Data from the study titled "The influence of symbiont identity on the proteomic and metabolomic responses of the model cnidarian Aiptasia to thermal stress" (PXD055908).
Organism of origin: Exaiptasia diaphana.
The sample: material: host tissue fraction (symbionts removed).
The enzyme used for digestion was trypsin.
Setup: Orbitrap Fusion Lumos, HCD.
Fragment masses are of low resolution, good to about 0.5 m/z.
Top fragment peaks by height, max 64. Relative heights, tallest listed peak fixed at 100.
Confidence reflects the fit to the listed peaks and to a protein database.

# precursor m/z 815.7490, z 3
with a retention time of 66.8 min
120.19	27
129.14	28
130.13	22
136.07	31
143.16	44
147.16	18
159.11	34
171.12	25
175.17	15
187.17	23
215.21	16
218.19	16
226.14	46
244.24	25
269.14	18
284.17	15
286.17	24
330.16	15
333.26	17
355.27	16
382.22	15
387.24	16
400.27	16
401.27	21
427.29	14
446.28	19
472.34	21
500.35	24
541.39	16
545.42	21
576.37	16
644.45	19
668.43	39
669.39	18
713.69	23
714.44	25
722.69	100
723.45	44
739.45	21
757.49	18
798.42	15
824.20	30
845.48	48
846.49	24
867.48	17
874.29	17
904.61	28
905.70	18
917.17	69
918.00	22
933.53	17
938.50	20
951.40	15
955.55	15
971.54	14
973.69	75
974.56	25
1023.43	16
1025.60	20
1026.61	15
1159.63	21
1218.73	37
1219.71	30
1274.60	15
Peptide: GLDDVISVC[+57.0215]VLDSVKPATGEGWK (99%)
Mods: carbamidomethylation on C9 | Calculated monoisotopic mass: 2444.2257 Da | Matched intensity: 36% | Order not fixed by the main ion series: G1-L2, S7-V8, C9-L11, S13-K15, P16-T18, G19-G21
Fragment matches:
- y1-H2O, 129.14
- a2, 143.16
- y1, 147.16
- imm. W, 159.11
- b2, 171.12
- b3, 286.17
- y2, 333.26
- b4, 401.27
- a5, 472.34
- b5, 500.35
- y5, 576.37
- y15^2, 824.20
- y8, 845.48
- y8 M+1, 846.49
- y17^2, 917.17
- y18^2 or y9, 973.69
- y19^2, 1023.43
- y11, 1159.63
- y12, 1274.60